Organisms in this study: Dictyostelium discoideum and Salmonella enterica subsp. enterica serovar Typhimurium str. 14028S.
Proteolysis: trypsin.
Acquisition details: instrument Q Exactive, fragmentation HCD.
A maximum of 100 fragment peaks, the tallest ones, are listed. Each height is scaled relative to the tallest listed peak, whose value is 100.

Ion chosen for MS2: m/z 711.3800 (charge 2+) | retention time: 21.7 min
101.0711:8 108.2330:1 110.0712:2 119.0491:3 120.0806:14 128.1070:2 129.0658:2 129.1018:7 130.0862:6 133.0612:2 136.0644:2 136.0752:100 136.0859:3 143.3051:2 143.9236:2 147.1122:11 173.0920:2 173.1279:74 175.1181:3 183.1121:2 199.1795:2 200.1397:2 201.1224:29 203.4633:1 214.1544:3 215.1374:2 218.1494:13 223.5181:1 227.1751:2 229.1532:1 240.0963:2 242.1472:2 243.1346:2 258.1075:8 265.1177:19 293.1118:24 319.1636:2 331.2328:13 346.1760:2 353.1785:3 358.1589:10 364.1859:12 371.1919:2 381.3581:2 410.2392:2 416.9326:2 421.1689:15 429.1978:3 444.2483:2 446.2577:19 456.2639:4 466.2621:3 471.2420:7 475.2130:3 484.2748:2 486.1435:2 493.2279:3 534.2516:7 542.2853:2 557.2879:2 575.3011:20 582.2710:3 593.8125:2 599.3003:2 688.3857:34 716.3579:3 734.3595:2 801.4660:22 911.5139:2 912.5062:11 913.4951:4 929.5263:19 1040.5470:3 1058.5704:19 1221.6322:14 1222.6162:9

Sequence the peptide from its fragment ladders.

At charge 2+, a precursor m/z of 711.3800 gives a neutral mass of 1420.745 Da.

Beginning at water plus a proton (19.018), read the y ions from the C-terminus:
y1 147.1122: +128.0944 = K
y2 218.1494: +71.0372 = A
y3 331.2328: +113.0834 = L/I
y4 446.2577: +115.0249 = D
y5 575.3011: +129.0434 = E
y6 688.3857: +113.0846 = L/I
y7 801.4660: +113.0803 = L/I
y8 929.5263: +128.0603 = Q
y9 1058.5704: +129.0441 = E
y10 1221.6322: +163.0618 = Y
Subtract the last y ion from the whole peptide (MH+): 200.12 = a gap that may be L/I + S, or T + V (this step gives no order)

b ladder from the N-terminus, baseline proton = 1.007:
b2 201.1224: +200.1151 = a gap that may be L/I + S, or T + V (this step gives no order)
b3 364.1859: +163.0635 = Y
b4 493.2279: +129.0420 = E

Combined: [gap 200.1151]YEQLLEDLAK. These steps give only the mass of each gap. Any L could be I.

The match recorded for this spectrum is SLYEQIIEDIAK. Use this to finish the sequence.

200.1151 = SL (calculated 200.116)
Whole peptide: calculated 1420.745 Da, measured 1420.745.

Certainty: 99%
Annotated peaks:
imm(Y): 136.08
a2: 173.13
y6: 688.39
b2: 201.12
int. YE: 293.11
y7: 801.47
y5: 575.30
y8: 929.53
int. YE-CO: 265.12
y9: 1058.57
y4: 446.26
int. YEQ: 421.17
y10: 1221.63
y2: 218.15
y3: 331.23
b3: 364.19
y1: 147.11
y8-NH3: 912.51
int. IED: 358.16
int. EQ: 258.11
imm(Q): 101.07
int. LYEQ: 534.25
y1-H2O: 129.10
int. IIED: 471.24
y1-NH3: 130.09
y8-H2O++: 456.26
int. QI-CO: 214.15
b6-H2O: 716.36
int. EQI-H2O: 353.18
int. EDIA: 429.20
b4-H2O: 475.21
b4: 493.23
y8-H2O: 911.51
int. EQI: 371.19
int. II-CO: 199.18
int. EQ-H2O: 240.10
y2-H2O: 200.14
int. QI: 242.15
int. II: 227.18
int. IE-CO: 215.14
int. EQII: 484.27
b2-H2O: 183.11
y5-H2O: 557.29
int. IE: 243.13
b3-H2O: 346.18